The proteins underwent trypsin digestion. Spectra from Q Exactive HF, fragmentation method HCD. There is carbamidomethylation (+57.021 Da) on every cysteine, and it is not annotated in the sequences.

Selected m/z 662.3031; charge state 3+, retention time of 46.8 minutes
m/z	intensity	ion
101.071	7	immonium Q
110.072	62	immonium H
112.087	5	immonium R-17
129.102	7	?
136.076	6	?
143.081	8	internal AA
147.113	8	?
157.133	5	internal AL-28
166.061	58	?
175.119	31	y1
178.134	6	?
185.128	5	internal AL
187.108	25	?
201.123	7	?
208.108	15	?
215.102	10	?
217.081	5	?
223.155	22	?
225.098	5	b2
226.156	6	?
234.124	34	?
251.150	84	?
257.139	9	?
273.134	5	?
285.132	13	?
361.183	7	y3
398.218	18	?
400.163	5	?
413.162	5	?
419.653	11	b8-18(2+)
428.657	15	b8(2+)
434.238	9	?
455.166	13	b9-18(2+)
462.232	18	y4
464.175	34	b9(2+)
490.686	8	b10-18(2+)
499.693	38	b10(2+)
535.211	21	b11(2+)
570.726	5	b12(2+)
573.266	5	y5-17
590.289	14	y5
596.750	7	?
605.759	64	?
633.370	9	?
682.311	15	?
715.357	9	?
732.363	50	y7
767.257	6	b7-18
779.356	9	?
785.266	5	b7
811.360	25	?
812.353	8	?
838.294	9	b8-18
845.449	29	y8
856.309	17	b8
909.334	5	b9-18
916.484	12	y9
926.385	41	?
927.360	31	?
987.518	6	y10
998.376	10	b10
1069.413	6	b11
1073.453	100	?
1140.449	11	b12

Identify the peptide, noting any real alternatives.
* SHQDDDSAAAAALAAQTGER - 99%

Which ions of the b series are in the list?
b2, b7, b8, b9, b10, b11 and b12.

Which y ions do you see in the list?
y1, y3, y4, y5, y7, y8, y9 and y10.

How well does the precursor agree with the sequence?
The m/z should be 662.3034 in theory, so the error is -0.4 ppm.

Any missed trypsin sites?
None present.